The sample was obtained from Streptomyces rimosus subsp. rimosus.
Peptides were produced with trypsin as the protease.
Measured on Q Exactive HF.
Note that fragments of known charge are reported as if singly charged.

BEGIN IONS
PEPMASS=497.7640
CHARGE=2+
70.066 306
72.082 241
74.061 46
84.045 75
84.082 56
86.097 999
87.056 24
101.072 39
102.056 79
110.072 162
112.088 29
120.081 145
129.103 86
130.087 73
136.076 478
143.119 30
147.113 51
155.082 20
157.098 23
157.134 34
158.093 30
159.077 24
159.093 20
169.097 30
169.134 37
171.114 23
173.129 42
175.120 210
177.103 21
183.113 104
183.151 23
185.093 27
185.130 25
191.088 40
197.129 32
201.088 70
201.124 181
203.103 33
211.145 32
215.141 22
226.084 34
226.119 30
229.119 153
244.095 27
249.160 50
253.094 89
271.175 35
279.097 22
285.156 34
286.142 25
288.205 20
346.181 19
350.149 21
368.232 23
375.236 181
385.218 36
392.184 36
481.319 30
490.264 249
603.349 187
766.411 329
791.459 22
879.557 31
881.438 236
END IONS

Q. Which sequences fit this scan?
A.
#1 LDYLDSLR - confident

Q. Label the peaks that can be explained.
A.
mz,ion
86.10,immonium L/I
136.08,immonium Y
766.41,y6
490.26,y4
881.44,y7
175.12,y1
603.35,y5
201.12,a2
375.24,y3
229.12,b2
392.18,b3
271.18,y2-NH3
158.09,y1-NH3
112.09,immonium R-NH3
279.10,int(DY)
288.21,y2

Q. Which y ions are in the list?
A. y1, y2, y3, y4, y5, y6 and y7.

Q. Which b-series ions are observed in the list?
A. b2 and b3.